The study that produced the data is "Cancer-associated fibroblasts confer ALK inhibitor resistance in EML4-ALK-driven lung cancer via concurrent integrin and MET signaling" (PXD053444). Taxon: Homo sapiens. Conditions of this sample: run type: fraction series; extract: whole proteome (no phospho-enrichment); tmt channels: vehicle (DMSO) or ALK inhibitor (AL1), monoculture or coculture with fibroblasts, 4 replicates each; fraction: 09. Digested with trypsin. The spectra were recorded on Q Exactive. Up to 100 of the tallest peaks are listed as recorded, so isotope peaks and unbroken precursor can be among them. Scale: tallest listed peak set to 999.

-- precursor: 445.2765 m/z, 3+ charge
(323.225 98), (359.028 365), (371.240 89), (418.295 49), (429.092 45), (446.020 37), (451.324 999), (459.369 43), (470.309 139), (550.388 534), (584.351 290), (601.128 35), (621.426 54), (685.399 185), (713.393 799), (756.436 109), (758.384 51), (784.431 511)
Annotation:
- b3, 371.240
- y1, 451.324
- b4, 470.309
- y2, 550.388
- b5, 584.351
- y3, 621.426
- a6, 685.399
- b6, 713.393
- a7, 756.436
- b7, 784.431
Top hit: RLTVNEAVK(tmtpro)
Assignment confidence: 0.99
Mods: a TMTpro tag on K9 | Formula: C52[13C]7H105N15[15N]2O17 | Theoretical neutral mass: 1332.8050 Da | Precursor error: +2.0 ppm | Intensity explained: 84% | Bonds covered: 6 of 8 | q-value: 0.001 | Source protein: Plectin (PLEC, Q15149) | Position in protein: 2884-2892 | Taxon: Homo sapiens | Precursor neutral mass: 1332.808 Da | Residues the ladder does not order: R1-T3